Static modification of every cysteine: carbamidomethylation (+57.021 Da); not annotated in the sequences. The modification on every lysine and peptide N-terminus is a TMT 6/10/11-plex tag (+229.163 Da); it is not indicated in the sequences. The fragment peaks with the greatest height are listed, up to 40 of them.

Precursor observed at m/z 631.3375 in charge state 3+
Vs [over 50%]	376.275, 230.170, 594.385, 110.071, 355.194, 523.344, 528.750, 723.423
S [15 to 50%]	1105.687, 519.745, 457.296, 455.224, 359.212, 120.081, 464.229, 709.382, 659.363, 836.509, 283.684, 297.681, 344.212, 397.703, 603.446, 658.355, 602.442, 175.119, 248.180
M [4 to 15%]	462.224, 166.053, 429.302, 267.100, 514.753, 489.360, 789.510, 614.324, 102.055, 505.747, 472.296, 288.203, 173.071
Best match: NIHDW(diox)ELEAFK - 90%
Formula: C81[13C]8H132N18[15N]2O25
Error: +1.3 ppm
Matched intensity: 70%
Backbone bonds with an ion: 10 of 10
Source protein: Phosphoenolpyruvate synthase (DQK91_06945, A0A6P1ZK04)
Organism: Oceanidesulfovibrio marinus
Precursor neutral mass: 1890.991 Da
Order not shown by the fragments: none
Fragment matches:
m/z 102.06: Imm-E
m/z 110.07: Imm-H
m/z 120.08: Imm-F
m/z 230.17: whole tag
m/z 297.68: b3++
m/z 344.21: b1
m/z 355.19: b4++
m/z 376.28: y1
m/z 429.30: a2
m/z 455.22: b5-H2O++
m/z 457.30: b2
m/z 464.23: b5++
m/z 519.75: b6-H2O++
m/z 523.34: y2
m/z 528.75: b6++
m/z 594.39: y3
m/z 709.38: b4
m/z 723.42: y4
m/z 836.51: y5

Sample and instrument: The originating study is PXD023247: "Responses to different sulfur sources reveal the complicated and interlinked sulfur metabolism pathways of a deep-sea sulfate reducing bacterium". Origin (species): Oceanidesulfovibrio marinus. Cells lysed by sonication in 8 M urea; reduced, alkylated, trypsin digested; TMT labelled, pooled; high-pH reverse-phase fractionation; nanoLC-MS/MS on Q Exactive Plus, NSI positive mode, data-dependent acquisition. The sample: run type: fraction series; strain: CS1; material: cells. Protease: trypsin. The instrument was Q Exactive Plus, and the fragmentation method was HCD.